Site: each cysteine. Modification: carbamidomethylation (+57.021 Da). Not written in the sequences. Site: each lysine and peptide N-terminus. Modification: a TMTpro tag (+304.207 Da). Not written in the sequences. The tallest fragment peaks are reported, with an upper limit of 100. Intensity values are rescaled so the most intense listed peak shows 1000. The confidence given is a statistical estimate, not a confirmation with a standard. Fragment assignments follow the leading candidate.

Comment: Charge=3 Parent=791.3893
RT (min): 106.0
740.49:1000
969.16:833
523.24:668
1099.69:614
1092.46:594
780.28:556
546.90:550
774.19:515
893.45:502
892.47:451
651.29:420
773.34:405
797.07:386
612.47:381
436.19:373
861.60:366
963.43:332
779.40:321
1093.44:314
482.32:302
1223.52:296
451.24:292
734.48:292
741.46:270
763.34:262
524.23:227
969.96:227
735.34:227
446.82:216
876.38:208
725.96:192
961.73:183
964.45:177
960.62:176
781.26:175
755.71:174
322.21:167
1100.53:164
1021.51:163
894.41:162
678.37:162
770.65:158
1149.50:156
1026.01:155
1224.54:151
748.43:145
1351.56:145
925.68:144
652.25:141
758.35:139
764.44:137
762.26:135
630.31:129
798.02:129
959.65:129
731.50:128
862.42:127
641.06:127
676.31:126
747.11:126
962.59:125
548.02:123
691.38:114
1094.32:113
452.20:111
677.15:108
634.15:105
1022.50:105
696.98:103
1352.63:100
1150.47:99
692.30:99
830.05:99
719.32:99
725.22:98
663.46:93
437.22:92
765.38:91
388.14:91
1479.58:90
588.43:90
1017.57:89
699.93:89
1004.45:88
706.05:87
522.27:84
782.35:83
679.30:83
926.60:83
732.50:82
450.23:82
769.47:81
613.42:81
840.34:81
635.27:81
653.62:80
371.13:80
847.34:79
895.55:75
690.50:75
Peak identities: 322.21 y2 | 436.19 y3 or b1 | 523.24 y4 | 524.23 y4 iso1 | 546.90 b7²⁺ | 612.47 b8²⁺ | 641.06 y10²⁺ | 651.29 y5 | 652.25 y5 iso1 | 676.31 b9²⁺ | 740.49 b10²⁺ | 763.34 y6-NH3 | 764.44 y6-NH3 iso1 | 779.40 b4 | 780.28 y6 | 781.26 y6 iso1 | 797.07 b11²⁺ | 861.60 b12²⁺ | 876.38 y7-NH3 | 892.47 b5 | 893.45 y7 | 894.41 y7 iso1 | 925.68 b13²⁺ | 963.43 b6 | 964.45 b6 iso1 | 969.16 y16²⁺ or b14²⁺ | 1004.45 y8-NH3 | 1021.51 y8 | 1022.50 y8 iso1 | 1026.01 b15²⁺ | 1092.46 b7 | 1093.44 b7 iso1 | 1099.69 b16²⁺ | 1149.50 y9 | 1150.47 y9 iso1 | 1223.52 b8 | 1224.54 b8 iso1 | 1351.56 b9 | 1352.63 b9 iso1 | 1479.58 b10
Putative peptide: MDDLLAEMQQIEQSNFR
Reliability: 99%
Modifications: only the fixed ones | Molecular formula: C94[13C]7H163N25[15N]2O34S2 | Bonds covered: 12 of 16 | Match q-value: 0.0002

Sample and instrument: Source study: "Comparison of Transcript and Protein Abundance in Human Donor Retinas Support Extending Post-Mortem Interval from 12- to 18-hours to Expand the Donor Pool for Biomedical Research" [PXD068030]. Sample: Homo sapiens. Recorded for this sample: material: retina (macular punch inferior to fovea); mixed in multiplex: post-mortem interval 12 h and 18 h, 7 donors; fraction: high pH fraction 24% acetonitrile. The peptides result from digestion with trypsin. MS/MS on Orbitrap Eclipse, fragmentation by CID. Expect fragment mass errors of up to 0.5 m/z.